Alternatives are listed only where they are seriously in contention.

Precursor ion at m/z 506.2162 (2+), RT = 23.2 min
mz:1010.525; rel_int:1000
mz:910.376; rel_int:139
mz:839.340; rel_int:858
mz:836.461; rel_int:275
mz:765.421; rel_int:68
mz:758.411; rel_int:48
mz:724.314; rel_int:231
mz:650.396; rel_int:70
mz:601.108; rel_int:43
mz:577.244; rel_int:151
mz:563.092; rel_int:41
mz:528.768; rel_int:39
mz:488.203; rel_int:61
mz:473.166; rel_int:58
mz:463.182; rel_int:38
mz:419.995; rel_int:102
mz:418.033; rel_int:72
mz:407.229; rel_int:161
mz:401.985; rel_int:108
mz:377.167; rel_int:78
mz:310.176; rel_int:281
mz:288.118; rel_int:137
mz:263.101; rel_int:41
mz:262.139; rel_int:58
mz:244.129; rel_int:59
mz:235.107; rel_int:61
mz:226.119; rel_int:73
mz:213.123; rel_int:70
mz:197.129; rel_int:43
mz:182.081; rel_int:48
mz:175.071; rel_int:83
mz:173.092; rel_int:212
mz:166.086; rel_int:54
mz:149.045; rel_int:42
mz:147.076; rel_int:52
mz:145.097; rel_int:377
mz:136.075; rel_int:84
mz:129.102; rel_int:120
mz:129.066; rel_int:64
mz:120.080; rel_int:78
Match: TADFAEDKD
Confidence: 99%
Other contenders: none
PTMs: none
Formula: C42H62N10O19
Calculated monoisotopic mass: 1010.4193 Da
Precursor mass error: -1.4 ppm
Intensity explained: 44%
Bonds covered: 6 of 8
Taxon: Bos taurus
Precursor neutral mass: 1010.418 Da
Residues whose order the peaks leave open: A5-E6, K8-D9
Marked peaks:
y7	839.340
a2	145.097
y6	724.314
b2	173.092
y5	577.244
y8	910.376
b3	288.118
y3	377.167
Imm-F	120.080
internal DF-28	235.107
y2-18	244.129
y2	262.139
internal DF	263.101
internal DFAE	463.182

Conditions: Sample organism: Homo sapiens. Conditions of this sample: strain: CAMA-1; material: cell line; health: breast adenocarcinoma (HR+); treatment: abemaciclib. Proteolytic digestion was not part of the sample preparation. The mass spectrometer used for acquisition was LTQ FT.